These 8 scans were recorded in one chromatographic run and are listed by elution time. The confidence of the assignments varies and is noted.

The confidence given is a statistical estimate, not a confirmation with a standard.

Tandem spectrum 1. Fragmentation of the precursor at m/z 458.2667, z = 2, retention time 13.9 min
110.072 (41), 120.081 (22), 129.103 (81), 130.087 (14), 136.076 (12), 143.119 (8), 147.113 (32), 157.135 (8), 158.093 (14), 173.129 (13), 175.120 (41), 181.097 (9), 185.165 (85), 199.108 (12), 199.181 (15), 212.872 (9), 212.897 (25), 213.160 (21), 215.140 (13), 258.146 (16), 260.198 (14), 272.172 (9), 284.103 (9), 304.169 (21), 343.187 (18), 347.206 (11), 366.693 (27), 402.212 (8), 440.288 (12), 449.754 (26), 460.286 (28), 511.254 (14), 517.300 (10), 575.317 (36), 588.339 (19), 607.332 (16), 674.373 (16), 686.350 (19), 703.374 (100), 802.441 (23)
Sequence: IVQDLATR
Confidence in the match: 0.99
Modified residues: none
Share of listed intensity explained: 46%
Bonds covered: 6 of 7
Protein: Laminin subunit beta-2 isoform X1 (lamb2, A0A8M2B8V2)
Precursor neutral mass: 914.519 Da
Fragment annotation: 158.093: y1-NH3, 175.120: y1, 185.165: a2, 213.160: b2, 343.187: y6-H2O^2, 347.206: y3, 449.754: parent-NH3^2, 460.286: y4, 575.317: y5, 686.350: y6-NH3, 703.374: y6, 802.441: y7

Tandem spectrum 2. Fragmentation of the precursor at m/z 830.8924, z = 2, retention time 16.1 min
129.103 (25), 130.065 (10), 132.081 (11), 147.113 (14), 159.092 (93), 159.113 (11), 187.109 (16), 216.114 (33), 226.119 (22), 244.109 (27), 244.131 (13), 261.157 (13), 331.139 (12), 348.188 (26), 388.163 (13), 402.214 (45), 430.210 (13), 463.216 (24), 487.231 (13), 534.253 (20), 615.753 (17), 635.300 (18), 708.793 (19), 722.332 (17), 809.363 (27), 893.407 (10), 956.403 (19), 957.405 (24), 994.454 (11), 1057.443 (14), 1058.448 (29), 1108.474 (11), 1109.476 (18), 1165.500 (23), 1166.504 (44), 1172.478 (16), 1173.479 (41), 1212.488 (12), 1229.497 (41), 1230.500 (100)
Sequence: KQQHEFDNC(cam)VLDK
Confidence in the match: 0.60
Precursor neutral mass: 1659.770 Da
Fragment annotation: 129.103: y1-H2O, 147.113: y1, 244.131: y2-H2O

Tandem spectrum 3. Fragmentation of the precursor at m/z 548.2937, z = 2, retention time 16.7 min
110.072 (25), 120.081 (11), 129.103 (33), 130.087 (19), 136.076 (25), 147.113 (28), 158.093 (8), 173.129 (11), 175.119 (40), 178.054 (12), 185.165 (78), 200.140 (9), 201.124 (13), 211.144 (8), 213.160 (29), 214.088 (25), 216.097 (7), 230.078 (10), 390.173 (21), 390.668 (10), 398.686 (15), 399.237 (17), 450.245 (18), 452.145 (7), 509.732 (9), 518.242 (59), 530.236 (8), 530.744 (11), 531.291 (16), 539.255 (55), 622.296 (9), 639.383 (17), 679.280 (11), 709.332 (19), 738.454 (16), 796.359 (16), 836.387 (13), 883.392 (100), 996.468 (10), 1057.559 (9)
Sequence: DNQVHELIK
Confidence in the match: 0.90
Modified residues: none
Share of listed intensity explained: 19%
Bonds covered: 5 of 8
Precursor neutral mass: 1094.573 Da
Fragment annotation: 110.072: immonium H, 129.103: y1-H2O, 130.087: y1-NH3, 147.113: y1, 230.078: b2, 639.383: y5, 738.454: y6, 836.387: b7

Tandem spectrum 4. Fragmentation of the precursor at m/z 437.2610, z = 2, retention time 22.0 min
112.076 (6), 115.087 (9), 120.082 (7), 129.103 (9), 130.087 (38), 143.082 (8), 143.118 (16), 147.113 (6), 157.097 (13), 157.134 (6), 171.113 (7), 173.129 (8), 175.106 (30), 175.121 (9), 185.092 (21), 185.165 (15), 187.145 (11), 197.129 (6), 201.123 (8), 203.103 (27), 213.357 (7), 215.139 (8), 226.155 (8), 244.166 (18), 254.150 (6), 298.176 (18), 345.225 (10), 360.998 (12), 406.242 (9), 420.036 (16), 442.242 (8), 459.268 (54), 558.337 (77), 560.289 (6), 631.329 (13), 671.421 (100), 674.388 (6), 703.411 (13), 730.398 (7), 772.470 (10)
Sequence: TTLVNGLR
Confidence in the match: 0.99
Modified residues: none
Share of listed intensity explained: 62%
Bonds covered: 6 of 7
Protein: Zonadhesin, like isoform X1 (zanl, A0AC58FX22)
Precursor neutral mass: 872.507 Da
Fragment annotation: 143.118: GL-CO internal, 171.113: GL internal, 175.106: a2, 175.121: y1, 185.092: b2-H2O, 187.145: TL-CO internal, 197.129: TL-H2O internal, 203.103: b2, 215.139: TL internal, 298.176: b3-H2O, 345.225: y3, 442.242: y4-NH3, 459.268: y4, 558.337: y5, 671.421: y6, 772.470: y7

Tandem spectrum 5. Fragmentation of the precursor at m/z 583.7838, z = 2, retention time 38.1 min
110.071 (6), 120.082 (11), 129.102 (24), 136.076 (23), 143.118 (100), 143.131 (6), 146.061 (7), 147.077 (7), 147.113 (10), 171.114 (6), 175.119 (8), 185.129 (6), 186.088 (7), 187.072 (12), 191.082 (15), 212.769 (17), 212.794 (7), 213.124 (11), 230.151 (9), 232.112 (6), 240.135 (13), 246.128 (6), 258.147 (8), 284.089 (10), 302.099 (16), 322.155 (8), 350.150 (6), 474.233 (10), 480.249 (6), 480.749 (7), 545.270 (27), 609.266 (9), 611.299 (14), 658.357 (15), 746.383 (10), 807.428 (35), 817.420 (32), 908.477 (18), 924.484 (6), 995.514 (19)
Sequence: YWATDLQNR
Confidence in the match: 0.90
Modified residues: none
Share of listed intensity explained: 15%
Bonds covered: 3 of 8
Protein: Long-chain specific acyl-CoA dehydrogenase, mitochondrial (acadl, Q7ZYX3)
Precursor neutral mass: 1165.553 Da
Fragment annotation: 136.076: immonium Y, 175.119: y1, 322.155: a2, 350.150: b2, 746.383: y6, 817.420: y7

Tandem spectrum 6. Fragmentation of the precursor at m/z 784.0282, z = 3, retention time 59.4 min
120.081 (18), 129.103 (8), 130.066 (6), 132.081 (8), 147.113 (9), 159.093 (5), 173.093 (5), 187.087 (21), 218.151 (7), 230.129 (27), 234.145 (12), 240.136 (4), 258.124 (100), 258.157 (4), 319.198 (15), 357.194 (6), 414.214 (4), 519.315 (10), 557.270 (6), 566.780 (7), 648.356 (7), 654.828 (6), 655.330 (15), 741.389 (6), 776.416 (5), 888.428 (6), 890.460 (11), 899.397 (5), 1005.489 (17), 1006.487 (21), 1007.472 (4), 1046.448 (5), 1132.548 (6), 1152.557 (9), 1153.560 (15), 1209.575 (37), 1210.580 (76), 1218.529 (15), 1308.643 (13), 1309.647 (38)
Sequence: ATFSISHTEEDPFM(ox)AIHADSK
Confidence in the match: 0.90
Modified residues: oxidation on M14
Share of listed intensity explained: 16%
Bonds covered: 7 of 20
Protein: Alpha-amylase (amy2al2, Q6DHR7)
Precursor neutral mass: 2349.063 Da
Fragment annotation: 120.081: immonium F, 129.103: y1-H2O, 147.113: y1, 173.093: b2, 234.145: y2, 557.270: y5, 566.780: y10^2, 741.389: y7, 888.428: y8, 1132.548: y10, 1218.529: b11
Another precursor seems to contribute: AWVGFDNQESITAK [z=2] - 218.151: y2, 258.124: b2, 319.198: y3, 357.194: b3, 414.214: b4, 519.315: y5, 648.356: y6, 776.416: y7, 890.460: y8, 1005.489: y9, 1152.557: y10, 1209.575: y11, 1308.643: y12

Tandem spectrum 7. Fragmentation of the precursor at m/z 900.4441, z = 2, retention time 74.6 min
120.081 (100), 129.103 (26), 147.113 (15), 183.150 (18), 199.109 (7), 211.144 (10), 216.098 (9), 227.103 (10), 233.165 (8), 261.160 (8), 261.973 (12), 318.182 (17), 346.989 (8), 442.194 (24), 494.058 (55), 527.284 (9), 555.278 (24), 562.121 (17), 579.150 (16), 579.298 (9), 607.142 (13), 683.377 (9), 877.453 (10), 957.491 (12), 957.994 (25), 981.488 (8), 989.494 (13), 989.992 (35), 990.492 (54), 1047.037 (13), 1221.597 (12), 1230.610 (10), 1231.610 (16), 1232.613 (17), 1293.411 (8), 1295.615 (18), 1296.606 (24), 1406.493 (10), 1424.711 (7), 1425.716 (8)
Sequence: KGYMVWQEVFDNGVK
Confidence in the match: 0.60
Precursor neutral mass: 1798.874 Da
Fragment annotation: 120.081: immonium F, 129.103: y1-H2O, 147.113: y1, 579.298: b5, 1221.597: y10

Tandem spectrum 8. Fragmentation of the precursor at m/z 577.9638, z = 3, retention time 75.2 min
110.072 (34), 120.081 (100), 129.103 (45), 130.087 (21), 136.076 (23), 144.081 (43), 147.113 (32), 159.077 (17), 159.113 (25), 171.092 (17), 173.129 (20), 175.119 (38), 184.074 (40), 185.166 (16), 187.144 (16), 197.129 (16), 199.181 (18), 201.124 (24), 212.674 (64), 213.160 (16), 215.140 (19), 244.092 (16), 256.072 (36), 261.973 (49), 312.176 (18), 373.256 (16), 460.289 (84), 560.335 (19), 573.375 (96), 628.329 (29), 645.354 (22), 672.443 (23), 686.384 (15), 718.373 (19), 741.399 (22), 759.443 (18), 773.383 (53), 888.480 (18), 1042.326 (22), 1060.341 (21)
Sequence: EASTVLDQFLC(cam)HIAK
Confidence in the match: 0.90
Modified residues: carbamidomethylation on C11
Share of listed intensity explained: 26%
Bonds covered: 4 of 14
Protein: Serine/threonine-protein phosphatase 4 regulatory subunit 2-B (ppp4r2b, A1L1M4)
Precursor neutral mass: 1730.870 Da
Fragment annotation: 110.072: immonium H, 120.081: immonium F, 129.103: y1-H2O, 130.087: y1-NH3, 147.113: y1, 201.124: y2-NH3, 628.329: y5, 741.399: y6, 888.480: y7

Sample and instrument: Biological source: Danio rerio. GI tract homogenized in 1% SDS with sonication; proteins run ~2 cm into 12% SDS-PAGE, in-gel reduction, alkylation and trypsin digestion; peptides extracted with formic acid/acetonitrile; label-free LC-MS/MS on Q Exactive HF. Sample conditions: material: gastrointestinal tract. The digestion used trypsin. These are HCD spectra acquired on Q Exactive HF.